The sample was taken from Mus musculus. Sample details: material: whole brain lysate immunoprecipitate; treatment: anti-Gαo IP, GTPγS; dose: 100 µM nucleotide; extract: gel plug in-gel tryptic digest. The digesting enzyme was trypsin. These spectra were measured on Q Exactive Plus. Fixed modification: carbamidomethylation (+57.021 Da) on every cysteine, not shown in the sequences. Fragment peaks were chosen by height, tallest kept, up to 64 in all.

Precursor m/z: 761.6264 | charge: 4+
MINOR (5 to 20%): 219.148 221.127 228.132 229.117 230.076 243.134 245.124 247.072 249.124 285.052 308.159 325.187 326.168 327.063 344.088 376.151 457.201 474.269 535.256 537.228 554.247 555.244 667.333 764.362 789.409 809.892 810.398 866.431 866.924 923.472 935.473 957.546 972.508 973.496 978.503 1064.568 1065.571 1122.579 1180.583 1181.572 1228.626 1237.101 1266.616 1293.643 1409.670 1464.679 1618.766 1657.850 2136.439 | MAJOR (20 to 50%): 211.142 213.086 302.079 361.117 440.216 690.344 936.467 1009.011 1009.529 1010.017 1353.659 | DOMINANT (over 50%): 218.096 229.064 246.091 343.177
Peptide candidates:
- NMDPLNDNIATLLHQSSDKFVS[Formyl]ELWK (weak)
Peak identities:
690.34 y(5)
789.41 y(6)
936.47 y(7)
1064.57 y(8)
1266.62 y(10)
1353.66 y(11)
1618.77 y(13)
809.89 y(13)++
866.43 y(14)++
973.50 y(16)++
1009.01 y(17)++
1065.57 y(18)++
1122.58 y(19)++
1237.10 y(21)++
1293.64 y(22)++
246.09 b(2)
361.12 b(3)
1464.68 y(12)-NH3
229.06 b(2)-NH3
344.09 b(3)-NH3
218.10 a(2)
211.14 internal-PL
213.09 internal-DP
228.13 internal-LN
230.08 internal-ND
243.13 internal-EL
247.07 internal-MD
326.17 internal-DPL
457.20 internal-LNDN
667.33 internal-PLNDNI
810.40 y(13)++ 13C